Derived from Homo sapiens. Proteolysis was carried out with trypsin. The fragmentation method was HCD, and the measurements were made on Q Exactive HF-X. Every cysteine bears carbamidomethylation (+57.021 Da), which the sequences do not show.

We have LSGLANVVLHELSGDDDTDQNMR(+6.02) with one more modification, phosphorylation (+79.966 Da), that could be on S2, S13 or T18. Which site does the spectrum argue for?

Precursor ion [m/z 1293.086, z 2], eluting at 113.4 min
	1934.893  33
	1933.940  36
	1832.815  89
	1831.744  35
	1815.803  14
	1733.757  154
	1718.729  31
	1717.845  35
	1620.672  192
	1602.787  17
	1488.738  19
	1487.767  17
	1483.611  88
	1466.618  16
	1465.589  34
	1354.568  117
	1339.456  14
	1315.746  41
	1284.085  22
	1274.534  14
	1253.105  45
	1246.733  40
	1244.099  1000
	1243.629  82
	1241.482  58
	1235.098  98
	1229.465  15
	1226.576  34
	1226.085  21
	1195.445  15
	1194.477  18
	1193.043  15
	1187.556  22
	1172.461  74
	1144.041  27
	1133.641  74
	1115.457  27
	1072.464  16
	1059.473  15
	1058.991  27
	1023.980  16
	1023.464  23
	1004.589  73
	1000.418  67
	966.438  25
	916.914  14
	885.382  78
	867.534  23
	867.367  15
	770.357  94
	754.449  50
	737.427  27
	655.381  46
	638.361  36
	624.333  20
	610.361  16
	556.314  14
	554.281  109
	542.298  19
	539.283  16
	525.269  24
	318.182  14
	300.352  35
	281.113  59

There is a fit between y6 at 770.357, y7 at 885.382 and y10 at 1172.461 and S13, and none between y6 at 770.357, y7 at 885.382 and y10 at 1172.461 and T18. On the basis of b8 at 754.449, b10 at 1004.589 and b11 at 1133.641, the site that fits is S13, not S2. The modification resides on S13; written in full, LSGLANVVLHELS(+79.97)GDDDTDQNMR(+6.02).

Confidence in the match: secure
Ions assigned: b6-NH3 539.28 | y4 554.28 | b6 556.31 | b7-NH3 638.36 | b7 655.38 | b8-NH3 737.43 | b8 754.45 | y6 770.36 | y7-H2O 867.37 | b9 867.53 | y7 885.38 | y16-H3PO4++ 916.91 | y17-H3PO4++ 966.44 | y8 1000.42 | b10 1004.59 | y18-H3PO4++ 1023.46 | y19-H3PO4++ 1058.99 | y18++ 1072.46 | y9 1115.46 | b11 1133.64 | y21-H3PO4++ 1144.04 | y10 1172.46 | y22-H3PO4++ 1187.56 | y21++ 1193.04 | y11-H3PO4 1241.48 | p-H3PO4++ 1244.10 | b12 1246.73 | p-H2O++ 1284.09 | b13-H3PO4 1315.75 | y11 1339.46 | y12-H3PO4 1354.57 | y13-H3PO4 1483.61 | b15-H3PO4 1487.77 | b16-H3PO4 1602.79 | y14-H3PO4 1620.67 | b17-H3PO4 1717.85 | y15-H3PO4 1733.76 | b17 1815.80 | y15 1831.74 | y16-H3PO4 1832.82 | b19-H3PO4 1933.94